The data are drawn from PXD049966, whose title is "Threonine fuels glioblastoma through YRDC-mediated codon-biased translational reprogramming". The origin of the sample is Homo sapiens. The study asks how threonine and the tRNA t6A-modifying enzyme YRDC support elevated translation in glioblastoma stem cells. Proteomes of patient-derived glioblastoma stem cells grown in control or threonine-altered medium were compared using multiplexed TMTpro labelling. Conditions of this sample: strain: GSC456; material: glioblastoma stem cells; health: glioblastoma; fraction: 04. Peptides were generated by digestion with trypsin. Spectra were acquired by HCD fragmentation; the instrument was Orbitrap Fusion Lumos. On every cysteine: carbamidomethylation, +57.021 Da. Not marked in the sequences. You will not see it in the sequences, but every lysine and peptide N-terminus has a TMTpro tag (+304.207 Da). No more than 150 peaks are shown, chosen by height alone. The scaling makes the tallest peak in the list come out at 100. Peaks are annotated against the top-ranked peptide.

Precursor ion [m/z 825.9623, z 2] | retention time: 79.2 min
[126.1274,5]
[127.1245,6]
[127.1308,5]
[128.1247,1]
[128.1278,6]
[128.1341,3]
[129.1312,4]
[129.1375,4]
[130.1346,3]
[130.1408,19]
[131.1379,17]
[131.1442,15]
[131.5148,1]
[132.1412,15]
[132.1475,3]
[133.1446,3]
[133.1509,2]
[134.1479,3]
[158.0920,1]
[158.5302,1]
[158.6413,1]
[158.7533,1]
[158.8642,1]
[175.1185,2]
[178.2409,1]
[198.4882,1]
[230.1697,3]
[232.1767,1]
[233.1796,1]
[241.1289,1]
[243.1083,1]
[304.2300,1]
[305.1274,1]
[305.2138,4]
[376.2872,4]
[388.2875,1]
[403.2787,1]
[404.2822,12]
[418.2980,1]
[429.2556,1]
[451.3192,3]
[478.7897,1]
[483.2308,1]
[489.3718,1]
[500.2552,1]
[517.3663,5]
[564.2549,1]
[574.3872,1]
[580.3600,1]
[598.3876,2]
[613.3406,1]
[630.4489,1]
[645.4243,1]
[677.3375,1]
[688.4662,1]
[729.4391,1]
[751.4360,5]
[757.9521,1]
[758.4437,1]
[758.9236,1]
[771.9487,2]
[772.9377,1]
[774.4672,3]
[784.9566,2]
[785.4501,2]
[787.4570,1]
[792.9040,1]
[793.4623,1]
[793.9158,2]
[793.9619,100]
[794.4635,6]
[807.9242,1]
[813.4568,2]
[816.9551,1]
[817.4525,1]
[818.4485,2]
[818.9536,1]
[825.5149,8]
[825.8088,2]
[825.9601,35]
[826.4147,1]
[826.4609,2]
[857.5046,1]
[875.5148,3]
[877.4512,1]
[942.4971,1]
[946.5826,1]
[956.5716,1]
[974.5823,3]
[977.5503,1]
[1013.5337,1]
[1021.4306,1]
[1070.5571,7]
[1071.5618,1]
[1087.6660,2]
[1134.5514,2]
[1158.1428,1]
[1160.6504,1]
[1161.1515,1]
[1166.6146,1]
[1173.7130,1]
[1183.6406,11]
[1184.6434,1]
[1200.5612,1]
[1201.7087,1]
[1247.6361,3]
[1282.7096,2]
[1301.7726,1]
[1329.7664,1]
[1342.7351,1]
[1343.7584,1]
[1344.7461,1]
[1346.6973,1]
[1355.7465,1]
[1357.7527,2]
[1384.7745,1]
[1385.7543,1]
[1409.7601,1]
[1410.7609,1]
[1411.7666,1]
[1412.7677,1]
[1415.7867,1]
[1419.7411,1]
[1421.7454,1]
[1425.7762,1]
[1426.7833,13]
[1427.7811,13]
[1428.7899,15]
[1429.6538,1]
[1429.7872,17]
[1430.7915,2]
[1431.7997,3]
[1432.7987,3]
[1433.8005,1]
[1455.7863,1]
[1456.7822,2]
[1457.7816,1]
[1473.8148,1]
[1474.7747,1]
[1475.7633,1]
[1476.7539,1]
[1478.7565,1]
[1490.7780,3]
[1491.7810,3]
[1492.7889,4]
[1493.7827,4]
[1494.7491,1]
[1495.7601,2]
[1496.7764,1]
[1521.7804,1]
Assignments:
126.13	tag reporter
127.12	tag reporter
127.13	tag reporter
128.12	tag reporter
128.13	tag reporter
128.13	tag reporter
129.13	tag reporter
129.14	tag reporter
130.13	tag reporter
130.14	tag reporter
131.14	tag reporter
131.14	tag reporter
132.14	tag reporter
132.15	tag reporter
133.14	tag reporter
133.15	tag reporter
134.15	tag reporter
158.09	y1-NH3
175.12	y1
305.13	y2-NH3
305.21	tag ion
376.29	a1
404.28	b1
489.37	a2
500.26	y4-CH4SO
517.37	b2
564.25	y4
574.39	b3
613.34	y5-CH4SO
645.42	b4
677.34	y5
774.47	b5
793.96	p-CH4SO++
794.46	p-CH4SO++ isotope
813.46	y7-CH4SO
816.96	p-H2O++
817.45	p-H2O++ isotope
825.96	p++
826.46	p++ isotope
857.50	b6-H2O
875.51	b6
877.45	y7
942.50	y8-CH4SO
946.58	a7
956.57	b7-H2O
974.58	b7
1013.53	y9-CH4SO
1070.56	y10-CH4SO
1071.56	y10-CH4SO isotope
1087.67	b8
1134.55	y10
1173.71	a9
1183.64	y11-CH4SO
1184.64	y11-CH4SO isotope
1201.71	b9
1247.64	y11
1301.77	a10
1329.77	b10
Candidate: VLGAETVLNQM[Oxidation]R (very strong)
Elemental formula: C64[13C]7H124N18[15N]2O22S
Theoretical neutral mass: 1649.9095 Da
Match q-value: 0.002
Protein match: Heterogeneous nuclear ribonucleoprotein U-like protein 2 (HNRNPUL2, Q1KMD3)
Species: Homo sapiens
Cleavage: one end was not made by the enzyme